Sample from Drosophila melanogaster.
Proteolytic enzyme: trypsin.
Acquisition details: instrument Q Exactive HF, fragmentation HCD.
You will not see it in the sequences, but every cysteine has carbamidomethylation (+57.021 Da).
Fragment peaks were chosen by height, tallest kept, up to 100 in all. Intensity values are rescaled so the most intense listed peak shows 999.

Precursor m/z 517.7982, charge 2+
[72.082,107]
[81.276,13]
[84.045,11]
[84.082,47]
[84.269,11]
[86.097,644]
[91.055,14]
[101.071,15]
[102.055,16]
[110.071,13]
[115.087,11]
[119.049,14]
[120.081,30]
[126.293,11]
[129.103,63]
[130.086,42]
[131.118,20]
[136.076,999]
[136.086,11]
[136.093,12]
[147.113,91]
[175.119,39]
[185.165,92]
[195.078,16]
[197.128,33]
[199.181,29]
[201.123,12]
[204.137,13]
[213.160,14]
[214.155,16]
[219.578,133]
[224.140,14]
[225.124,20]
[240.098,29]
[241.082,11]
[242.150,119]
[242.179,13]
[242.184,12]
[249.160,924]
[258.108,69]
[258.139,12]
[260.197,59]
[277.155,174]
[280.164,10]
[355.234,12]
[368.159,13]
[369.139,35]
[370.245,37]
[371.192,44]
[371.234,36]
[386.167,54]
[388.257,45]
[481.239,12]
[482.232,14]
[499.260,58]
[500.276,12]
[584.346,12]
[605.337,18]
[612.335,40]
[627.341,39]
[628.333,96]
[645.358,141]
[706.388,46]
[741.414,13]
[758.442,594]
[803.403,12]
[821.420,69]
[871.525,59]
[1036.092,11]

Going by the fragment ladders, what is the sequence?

From precursor m/z 517.7982 and charge 2+, the neutral mass comes to 1033.582 Da.

y series from the C-terminal end, starting value H2O + H+ (19.018):
y1 147.113: +128.095 = K
y2 260.197: +113.084 = L/I
y3 388.257: +128.060 = Q
y5 645.358: +257.101 = perhaps A + W, or C(+57.02) + P, or E + Q (order unknown)
y6 758.442: +113.084 = L/I
y7 871.525: +113.083 = L/I
From the last y ion up to MH+: 163.06 = Y

Together the steps give YLL(257.101 Da)QLK, with each open stretch written as its mass. Read L as L or I.

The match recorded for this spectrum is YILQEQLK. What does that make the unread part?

The gap of 257.101 is QE, calculated 257.101.
The peptide's calculated mass is 1033.581 Da.

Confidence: 0.99
Peak annotations:
- immonium E-H2O, 84.045
- immonium K-NH3, 84.082
- immonium L/I, 86.097
- immonium Q, 101.071
- immonium E, 102.055
- y1-H2O, 129.103
- y1-NH3, 130.086
- immonium Y, 136.076
- y1, 147.113
- internal-LQ-CO, 214.155
- internal-QE-H2O, 240.098
- internal-LQ, 242.150
- a2, 249.160
- internal-QE, 258.108
- y2, 260.197
- b2, 277.155
- internal-ILQ, 355.234
- internal-QEQ-H2O, 368.159
- y3-H2O, 370.245
- internal-LQE, 371.192
- y3-NH3, 371.234
- internal-QEQ, 386.167
- y3, 388.257
- y4-NH3, 500.276
- y5-H2O, 627.341
- y5-NH3, 628.333
- y5, 645.358
- y6-NH3, 741.414
- y6, 758.442
- y7, 871.525